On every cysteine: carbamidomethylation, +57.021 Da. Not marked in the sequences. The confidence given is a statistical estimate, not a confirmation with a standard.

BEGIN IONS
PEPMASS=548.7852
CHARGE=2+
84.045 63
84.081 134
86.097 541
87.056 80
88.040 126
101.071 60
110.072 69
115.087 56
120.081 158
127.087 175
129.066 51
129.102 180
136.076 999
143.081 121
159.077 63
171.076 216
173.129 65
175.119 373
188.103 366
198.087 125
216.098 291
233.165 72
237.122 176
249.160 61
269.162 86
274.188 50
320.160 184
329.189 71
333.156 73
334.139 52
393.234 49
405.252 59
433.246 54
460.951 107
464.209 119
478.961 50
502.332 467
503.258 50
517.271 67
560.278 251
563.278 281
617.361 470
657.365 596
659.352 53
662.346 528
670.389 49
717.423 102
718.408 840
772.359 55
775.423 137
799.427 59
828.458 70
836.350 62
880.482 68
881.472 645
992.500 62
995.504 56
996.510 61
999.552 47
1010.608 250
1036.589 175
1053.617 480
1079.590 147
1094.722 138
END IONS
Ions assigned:
* 136.076 = imm Y
* 718.408 = y6
* 881.472 = y7
* 86.097 = imm L/I
* 617.361 = y5
* 502.332 = y4
* 175.119 = y1
* 188.103 = a2
* 216.098 = b2
* 198.087 = b2-H2O
* 87.056 = a1
Interpretation: NTYTN(deam)TLLR (very high)
Modifications: deamidation on N5
Elemental formula: C47H77N13O17
Calculated monoisotopic mass: 1095.5560 Da
Explained intensity: 44%
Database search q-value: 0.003
Protein: Arginine deiminase (arcA, P13981)
Location: 375-383
Neutral mass: 1095.556 Da

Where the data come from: The sample analysed here came from Pseudomonas aeruginosa BWHPSA046. Sample details: strain: PAO1; material: total cell lysate; extract: streptavidin enrichment of desthiobiotin-clicked proteins. Digest: trypsin. Mass spectrometer: Q Exactive Plus. Fragments with a clear isotope pattern were recalculated as singly charged ions.